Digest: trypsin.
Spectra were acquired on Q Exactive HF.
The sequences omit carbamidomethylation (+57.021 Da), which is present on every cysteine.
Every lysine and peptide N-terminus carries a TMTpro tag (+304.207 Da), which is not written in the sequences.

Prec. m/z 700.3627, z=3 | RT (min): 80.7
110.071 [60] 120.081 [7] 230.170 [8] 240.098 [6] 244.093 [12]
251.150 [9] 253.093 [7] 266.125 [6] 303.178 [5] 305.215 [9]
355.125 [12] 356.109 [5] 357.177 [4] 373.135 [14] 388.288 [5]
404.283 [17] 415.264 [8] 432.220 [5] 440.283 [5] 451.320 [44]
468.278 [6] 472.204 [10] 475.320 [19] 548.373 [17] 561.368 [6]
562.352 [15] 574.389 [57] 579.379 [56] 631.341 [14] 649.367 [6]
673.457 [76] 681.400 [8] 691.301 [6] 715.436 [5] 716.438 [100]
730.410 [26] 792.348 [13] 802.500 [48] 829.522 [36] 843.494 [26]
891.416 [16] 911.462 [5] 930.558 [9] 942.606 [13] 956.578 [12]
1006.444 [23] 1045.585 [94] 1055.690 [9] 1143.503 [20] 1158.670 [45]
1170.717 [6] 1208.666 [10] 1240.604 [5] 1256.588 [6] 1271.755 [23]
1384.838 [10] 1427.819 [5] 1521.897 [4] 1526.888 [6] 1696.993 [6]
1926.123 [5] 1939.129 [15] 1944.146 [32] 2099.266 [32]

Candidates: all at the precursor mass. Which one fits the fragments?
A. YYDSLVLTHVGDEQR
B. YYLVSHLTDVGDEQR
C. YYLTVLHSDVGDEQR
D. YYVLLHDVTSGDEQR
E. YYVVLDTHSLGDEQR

The peptide is YYVLLHDVTSGDEQR (D).

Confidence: 0.99
Assignments:
110.071 Imm-H
303.178 y2
305.215 intact tag
355.125 internal-DEQ-H2O
373.135 internal-DEQ
432.220 y3
440.283 a1
468.278 b1
631.341 b2
691.301 y6
730.410 b3
792.348 y7
843.494 b4
891.416 y8
956.578 b5
1006.444 y9
1143.503 y10
1208.666 b7
1256.588 y11
Probably co-isolated: VAVVEQDLIIHQK (3+, m/z 700.76): y1 451.320, b2 475.320, b3 574.389, y2 579.379, b4 673.457, y3 716.438, b5 802.500, y4 829.522, b6 930.558, y5 942.606, b7 1045.585, y6 1055.690, b8 1158.670, y7 1170.717, b9 1271.755, b10 1384.838, y9 1427.819, b11 1521.897, y10 1526.888, y12 1696.993